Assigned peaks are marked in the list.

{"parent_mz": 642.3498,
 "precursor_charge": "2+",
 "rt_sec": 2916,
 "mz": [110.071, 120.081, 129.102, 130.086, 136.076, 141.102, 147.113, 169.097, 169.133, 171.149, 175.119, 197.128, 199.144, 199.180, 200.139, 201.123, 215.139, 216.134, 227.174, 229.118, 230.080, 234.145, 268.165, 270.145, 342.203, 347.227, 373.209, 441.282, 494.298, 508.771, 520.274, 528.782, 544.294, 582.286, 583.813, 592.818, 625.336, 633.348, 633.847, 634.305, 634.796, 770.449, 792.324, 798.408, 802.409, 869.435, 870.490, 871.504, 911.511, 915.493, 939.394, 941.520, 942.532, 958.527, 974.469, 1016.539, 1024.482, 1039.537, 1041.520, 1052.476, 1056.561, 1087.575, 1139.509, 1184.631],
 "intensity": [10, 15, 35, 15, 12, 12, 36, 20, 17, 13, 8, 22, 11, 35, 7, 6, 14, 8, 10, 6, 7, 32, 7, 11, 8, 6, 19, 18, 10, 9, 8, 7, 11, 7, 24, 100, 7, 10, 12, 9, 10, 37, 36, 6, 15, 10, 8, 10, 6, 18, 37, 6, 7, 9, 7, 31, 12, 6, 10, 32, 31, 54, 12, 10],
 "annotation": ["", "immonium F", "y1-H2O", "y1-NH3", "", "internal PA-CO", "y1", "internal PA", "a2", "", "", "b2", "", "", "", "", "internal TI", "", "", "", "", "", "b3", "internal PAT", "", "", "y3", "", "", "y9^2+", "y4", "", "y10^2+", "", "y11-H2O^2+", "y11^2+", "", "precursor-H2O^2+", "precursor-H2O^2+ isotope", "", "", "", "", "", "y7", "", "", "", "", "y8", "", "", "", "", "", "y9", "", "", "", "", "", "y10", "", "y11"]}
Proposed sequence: VPATIN[Ammonia-loss]GKFPEK
Match probability: 0.75

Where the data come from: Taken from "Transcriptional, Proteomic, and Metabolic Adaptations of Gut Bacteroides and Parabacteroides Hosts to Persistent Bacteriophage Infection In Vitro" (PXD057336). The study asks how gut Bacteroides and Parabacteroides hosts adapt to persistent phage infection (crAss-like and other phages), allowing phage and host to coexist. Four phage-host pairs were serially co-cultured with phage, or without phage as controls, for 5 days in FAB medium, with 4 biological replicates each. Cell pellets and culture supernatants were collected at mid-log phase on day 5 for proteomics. Cleaved with trypsin. Instrument: Orbitrap Exploris 480 (fragmentation by HCD).